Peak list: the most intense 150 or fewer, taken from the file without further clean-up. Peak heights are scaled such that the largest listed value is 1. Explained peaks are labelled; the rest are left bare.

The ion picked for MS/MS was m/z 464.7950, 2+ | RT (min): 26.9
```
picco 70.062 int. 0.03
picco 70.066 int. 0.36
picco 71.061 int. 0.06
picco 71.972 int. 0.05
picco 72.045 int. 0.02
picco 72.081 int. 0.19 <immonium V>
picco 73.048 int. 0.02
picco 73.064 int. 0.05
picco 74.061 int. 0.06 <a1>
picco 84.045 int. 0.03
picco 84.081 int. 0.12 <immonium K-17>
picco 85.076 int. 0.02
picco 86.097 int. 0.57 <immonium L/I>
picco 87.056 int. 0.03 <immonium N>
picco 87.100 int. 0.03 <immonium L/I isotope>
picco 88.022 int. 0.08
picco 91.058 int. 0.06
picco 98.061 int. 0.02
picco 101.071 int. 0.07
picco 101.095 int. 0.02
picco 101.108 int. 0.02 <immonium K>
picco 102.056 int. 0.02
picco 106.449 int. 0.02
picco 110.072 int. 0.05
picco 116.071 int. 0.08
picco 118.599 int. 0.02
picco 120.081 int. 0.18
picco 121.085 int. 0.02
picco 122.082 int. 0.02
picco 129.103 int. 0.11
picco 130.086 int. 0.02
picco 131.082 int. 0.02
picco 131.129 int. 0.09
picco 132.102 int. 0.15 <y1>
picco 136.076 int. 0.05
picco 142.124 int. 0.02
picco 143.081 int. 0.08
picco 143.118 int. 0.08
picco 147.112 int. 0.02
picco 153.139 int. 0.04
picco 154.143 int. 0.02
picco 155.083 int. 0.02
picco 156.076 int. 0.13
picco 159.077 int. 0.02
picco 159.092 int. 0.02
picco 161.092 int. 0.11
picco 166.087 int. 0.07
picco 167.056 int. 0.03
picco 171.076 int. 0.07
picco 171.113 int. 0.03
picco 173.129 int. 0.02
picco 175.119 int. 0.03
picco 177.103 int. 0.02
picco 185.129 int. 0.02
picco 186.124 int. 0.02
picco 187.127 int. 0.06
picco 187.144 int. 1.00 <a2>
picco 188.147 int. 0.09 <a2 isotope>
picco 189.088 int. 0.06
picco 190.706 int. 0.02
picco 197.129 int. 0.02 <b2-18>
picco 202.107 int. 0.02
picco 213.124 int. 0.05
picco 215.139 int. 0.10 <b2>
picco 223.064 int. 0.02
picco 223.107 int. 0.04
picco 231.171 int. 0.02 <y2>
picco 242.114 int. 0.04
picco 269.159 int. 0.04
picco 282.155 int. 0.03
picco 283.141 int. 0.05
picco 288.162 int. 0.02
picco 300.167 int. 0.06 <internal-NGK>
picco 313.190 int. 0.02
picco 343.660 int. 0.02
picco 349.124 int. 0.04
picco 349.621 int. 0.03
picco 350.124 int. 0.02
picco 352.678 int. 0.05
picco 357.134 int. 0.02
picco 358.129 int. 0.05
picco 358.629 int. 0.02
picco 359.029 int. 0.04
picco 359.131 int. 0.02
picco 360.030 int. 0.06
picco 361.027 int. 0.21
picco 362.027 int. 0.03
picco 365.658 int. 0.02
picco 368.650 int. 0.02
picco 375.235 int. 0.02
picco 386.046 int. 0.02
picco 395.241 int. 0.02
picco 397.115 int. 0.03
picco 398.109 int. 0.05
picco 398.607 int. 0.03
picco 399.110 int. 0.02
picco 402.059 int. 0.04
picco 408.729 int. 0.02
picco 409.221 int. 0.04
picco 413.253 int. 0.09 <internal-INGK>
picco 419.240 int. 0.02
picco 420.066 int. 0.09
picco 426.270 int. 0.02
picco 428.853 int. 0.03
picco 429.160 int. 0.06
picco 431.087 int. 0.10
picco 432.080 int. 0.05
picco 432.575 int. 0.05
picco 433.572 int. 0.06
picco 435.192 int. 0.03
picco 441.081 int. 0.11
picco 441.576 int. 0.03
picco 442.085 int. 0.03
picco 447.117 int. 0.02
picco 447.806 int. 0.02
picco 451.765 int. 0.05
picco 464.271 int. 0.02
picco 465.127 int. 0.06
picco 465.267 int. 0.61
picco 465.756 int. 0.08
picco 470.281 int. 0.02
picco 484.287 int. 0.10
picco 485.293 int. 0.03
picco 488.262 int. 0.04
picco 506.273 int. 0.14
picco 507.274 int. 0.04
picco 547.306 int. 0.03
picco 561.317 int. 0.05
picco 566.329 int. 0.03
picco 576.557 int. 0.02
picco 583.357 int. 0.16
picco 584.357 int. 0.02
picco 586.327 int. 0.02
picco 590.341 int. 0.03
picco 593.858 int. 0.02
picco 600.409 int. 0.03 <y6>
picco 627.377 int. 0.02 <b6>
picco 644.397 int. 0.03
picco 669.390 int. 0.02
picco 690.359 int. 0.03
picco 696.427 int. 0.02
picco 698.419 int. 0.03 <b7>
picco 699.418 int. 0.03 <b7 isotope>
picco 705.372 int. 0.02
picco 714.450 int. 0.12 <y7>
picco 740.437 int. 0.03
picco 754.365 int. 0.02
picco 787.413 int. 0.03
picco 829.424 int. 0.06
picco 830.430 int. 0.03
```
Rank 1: TINGKIAVL - 0.85
Modified residues: none
Elemental formula: C42H77N11O12
Monoisotopic mass: 927.5753 Da
Precursor error: +0.1 ppm
Intensity explained: 30%
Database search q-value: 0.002
From protein: Disintegrin and metalloproteinase domain-containing protein 28 (ADAM28, Q9UKQ2)
Protein's organism: Homo sapiens
Observed mass: 927.575 Da

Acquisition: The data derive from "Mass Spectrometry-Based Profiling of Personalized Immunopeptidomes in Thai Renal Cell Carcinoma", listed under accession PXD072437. Taxonomy: Homo sapiens. Prep note: protease digestion skipped. Acquisition was done on Q Exactive HF.